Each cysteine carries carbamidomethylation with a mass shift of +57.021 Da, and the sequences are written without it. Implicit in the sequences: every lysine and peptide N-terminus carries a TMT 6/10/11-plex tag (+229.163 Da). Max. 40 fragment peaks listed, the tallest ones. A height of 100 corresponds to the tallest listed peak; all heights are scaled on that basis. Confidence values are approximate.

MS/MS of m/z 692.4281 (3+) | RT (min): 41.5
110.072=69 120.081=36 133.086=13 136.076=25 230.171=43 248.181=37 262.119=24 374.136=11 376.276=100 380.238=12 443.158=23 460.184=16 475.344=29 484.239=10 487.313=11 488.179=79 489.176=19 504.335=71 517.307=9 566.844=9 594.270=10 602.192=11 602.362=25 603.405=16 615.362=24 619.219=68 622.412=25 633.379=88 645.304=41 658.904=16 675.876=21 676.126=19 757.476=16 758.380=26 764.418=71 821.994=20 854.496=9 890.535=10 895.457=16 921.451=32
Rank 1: KGYPEVALHFVK - 99%
Elemental formula: C91[13C]12H162N19[15N]3O22
Calculated monoisotopic mass: 2074.2548 Da
Explained intensity: 33%
Cleavages seen: 7 of 11
Source protein: Coatomer subunit alpha (Copa, G3V6T1)
Protein positions: 635-646
Observed mass: 2074.262 Da
Peak annotations: 376.276 y1 | 475.344 y2 | 622.412 y3 | 380.238 y4 2+ | 517.307 b5 2+ | 566.844 b6 2+ | 602.362 b7 2+ | 658.904 b8 2+ | 110.072 Imm-H | 120.081 Imm-F | 136.076 Imm-Y | 230.171 intact tag

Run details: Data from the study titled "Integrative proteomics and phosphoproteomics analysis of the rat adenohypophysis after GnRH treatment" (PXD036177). Sample from Rattus norvegicus. Recorded for this sample: material: adenohypophysis; multiplexed conditions: negative control and GnRH (gonadorelin) treated. Protease: trypsin. Peptides were fragmented with HCD and the spectra were recorded on Q Exactive HF.